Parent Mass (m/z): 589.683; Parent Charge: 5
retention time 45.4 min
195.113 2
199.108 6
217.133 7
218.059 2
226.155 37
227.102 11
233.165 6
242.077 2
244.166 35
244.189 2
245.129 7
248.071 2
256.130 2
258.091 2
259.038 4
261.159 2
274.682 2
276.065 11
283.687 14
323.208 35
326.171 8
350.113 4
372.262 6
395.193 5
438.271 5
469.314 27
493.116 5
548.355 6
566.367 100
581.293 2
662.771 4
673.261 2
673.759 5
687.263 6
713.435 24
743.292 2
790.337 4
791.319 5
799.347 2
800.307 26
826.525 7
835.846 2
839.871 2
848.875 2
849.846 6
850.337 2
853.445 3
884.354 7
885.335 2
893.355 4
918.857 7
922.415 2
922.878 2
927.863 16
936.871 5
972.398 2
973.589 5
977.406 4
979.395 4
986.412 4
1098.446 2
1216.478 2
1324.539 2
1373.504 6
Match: none found

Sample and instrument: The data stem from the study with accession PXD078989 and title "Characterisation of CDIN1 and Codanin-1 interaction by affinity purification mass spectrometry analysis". The sample was sourced from Homo sapiens. Experimental condition: strain: HUDEP-2. The proteins underwent trypsin digestion. Precursors were fragmented using HCD; instrument: Q Exactive.